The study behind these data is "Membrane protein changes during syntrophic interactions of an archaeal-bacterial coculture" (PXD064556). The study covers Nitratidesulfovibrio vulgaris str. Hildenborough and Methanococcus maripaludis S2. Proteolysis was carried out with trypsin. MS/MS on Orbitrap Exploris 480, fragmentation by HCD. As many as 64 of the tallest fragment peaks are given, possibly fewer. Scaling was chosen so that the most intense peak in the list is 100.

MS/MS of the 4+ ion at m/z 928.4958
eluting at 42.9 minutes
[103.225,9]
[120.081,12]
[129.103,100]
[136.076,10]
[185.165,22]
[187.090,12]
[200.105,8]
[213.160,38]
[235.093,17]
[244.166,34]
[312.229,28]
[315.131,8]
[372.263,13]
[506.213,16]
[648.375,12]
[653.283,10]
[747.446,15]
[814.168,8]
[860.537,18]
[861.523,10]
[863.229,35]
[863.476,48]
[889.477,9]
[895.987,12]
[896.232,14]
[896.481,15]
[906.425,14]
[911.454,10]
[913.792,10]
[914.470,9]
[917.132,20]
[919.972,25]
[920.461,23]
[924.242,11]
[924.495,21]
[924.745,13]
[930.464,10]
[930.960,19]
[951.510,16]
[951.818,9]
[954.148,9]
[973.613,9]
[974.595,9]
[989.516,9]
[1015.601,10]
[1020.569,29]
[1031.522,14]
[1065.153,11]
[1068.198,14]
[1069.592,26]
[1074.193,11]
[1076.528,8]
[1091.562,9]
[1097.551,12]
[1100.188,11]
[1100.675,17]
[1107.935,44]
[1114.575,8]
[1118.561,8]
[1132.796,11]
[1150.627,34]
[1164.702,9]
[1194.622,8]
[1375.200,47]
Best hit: MMKDFGMDAEDLKAVKVTIELEDQLLVFEKPK [fairly high]
Calculated mass: 3709.9021 Da; Error: +14.0 ppm; Bond coverage: 8 of 31; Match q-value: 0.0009; Source protein: Nascent polypeptide-associated complex protein (nac, A6VIT0); Protein positions: 19-50; Measured neutral mass: 3709.954 Da
Ion assignments: 129.103 is y_1-H2O, 244.166 is y_2, 860.537 is y_7, 235.093 is a_2, 506.213 is b_4, 747.446 is y_6, 372.263 is y_3, 120.081 is F immonium, 648.375 is y_5, 187.090 is b_3-H2O++, 653.283 is b_5, 973.613 is y_8